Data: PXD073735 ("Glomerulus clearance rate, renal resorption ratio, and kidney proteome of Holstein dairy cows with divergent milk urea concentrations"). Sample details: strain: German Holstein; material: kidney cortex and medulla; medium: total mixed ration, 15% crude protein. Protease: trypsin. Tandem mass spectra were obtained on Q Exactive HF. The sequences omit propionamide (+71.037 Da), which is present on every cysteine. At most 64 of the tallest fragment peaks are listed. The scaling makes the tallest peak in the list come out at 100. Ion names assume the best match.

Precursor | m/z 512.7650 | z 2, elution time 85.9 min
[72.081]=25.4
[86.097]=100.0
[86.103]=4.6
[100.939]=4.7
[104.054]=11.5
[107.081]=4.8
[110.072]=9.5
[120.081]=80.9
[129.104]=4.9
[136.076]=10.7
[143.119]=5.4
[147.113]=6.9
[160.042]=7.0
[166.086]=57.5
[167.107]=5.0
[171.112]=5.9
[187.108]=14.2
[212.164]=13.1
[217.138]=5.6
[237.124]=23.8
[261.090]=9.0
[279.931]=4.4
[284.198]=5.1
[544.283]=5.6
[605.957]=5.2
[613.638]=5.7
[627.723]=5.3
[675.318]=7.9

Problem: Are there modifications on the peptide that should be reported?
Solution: No, nothing to report.

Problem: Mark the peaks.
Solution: immonium L/I (86.097), immonium M (104.054), immonium F (120.081), a2 (143.119), y1 (166.086), b2 (171.112), y2 (237.124), internal-ME (261.090), b3 (284.198), b5 (544.283), b6 (675.318)

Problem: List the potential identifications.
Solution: LGLMEMIAF (confident)